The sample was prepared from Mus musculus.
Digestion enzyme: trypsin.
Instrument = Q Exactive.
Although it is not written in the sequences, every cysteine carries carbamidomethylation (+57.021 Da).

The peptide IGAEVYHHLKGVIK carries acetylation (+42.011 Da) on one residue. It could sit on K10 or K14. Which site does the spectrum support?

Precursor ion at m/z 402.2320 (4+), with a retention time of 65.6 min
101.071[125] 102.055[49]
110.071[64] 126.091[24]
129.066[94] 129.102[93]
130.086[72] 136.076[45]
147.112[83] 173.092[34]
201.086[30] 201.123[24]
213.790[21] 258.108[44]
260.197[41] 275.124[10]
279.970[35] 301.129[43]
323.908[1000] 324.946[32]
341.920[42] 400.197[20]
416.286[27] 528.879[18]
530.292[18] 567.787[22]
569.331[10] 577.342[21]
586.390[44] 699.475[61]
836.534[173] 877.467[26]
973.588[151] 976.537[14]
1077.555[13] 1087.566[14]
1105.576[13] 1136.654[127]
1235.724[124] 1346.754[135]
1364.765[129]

The assignment to K10 agrees with y1 at 147.112, y2 at 260.197 and y4 at 416.286, while the assignment to K14 does not. K10 bears the modification, and the peptide is IGAEVYHHLK[Acetyl]GVIK.

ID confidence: 99%
Identified fragments:
* 147.112 = y1 +K
* 260.197 = y2 +I
* 416.286 = y4 +GV
* 586.390 = y5 +K[Acetyl]
* 699.475 = y6 +L
* 836.534 = y7 +H
* 973.588 = y8 +H
* 1136.654 = y9 +Y
* 1235.724 = y10 +V
* 1364.765 = y11 +E
* 129.102 = y1-H2O
* 130.086 = y1-NH3
* 1346.754 = y11-H2O
* 101.071 = GA-CO internal
* 129.066 = GA internal
* 173.092 = AE-CO internal
* 201.086 = AE internal
* 258.108 = GAE internal
* 275.124 = HH internal
* 301.129 = YH internal
* 400.197 = VYH internal
* 102.055 = imm. E
* 110.071 = imm. H
* 126.091 = imm. K(ac)-NH3
* 136.076 = imm. Y